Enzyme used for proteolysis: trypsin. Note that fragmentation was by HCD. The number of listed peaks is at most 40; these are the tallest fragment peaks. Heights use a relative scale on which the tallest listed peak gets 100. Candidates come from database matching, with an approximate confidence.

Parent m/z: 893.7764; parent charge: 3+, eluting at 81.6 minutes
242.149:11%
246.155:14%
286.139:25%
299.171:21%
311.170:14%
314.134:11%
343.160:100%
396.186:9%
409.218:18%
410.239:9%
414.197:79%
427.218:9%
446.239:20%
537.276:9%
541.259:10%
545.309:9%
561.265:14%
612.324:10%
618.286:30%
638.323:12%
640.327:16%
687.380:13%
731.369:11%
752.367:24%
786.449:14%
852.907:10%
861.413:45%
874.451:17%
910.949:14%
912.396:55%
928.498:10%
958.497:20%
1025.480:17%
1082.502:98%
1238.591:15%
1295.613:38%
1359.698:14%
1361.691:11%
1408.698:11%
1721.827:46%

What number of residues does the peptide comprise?
25 residues.

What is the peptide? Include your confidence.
{"[Carbamyl]-ELGAFGLQVPSELGGVGLC[Carbamidomethyl]NTQYAR": 0.99}

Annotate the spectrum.
246.155 y2; 409.218 y3; 537.276 y4; 638.323 y5; 752.367 y6; 912.396 y7; 1025.480 y8; 1082.502 y9; 1238.591 y11; 1295.613 y12; 1408.698 y13; 1721.827 y16; 861.413 y16++; 910.949 y17++; 286.139 b2; 343.160 b3; 414.197 b4; 561.265 b5; 618.286 b6; 731.369 b7; 958.497 b9; 852.907 y16-NH3++; 396.186 b4-H2O; 242.149 internal LQ; 299.171 internal GLQ; 314.134 internal PSE; 427.218 internal PSEL; 446.239 internal FGLQ; 541.259 internal PSELGG

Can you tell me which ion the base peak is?
The signal at m/z 343.160 is annotated b3: the first 3 residues (ELG), charge 1+.